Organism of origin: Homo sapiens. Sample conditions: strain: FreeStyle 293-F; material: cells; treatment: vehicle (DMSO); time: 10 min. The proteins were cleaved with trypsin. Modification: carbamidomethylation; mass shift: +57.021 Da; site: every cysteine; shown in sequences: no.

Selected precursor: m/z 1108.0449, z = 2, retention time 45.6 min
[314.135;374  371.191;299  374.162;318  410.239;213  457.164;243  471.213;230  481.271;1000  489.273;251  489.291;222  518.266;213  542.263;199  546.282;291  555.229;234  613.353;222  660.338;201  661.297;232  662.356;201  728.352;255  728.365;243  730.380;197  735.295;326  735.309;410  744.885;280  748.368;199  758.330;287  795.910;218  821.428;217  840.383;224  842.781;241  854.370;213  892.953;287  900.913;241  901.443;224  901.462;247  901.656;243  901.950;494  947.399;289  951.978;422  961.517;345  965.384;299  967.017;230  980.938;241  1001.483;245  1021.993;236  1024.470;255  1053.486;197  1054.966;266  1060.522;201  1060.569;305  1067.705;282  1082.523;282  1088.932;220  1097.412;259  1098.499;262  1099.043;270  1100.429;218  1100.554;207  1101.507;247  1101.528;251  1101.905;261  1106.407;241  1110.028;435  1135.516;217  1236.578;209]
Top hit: LEATPDTPACVVTLSGNQSVR [possible, 55%]
Marked peaks: {"y4": 489.273, "y6": 660.338, "y9": 961.517, "y10": 1060.569, "b7": 728.352, "b12-H2O": 1236.578, "precursor-H2O^2+": 1099.043}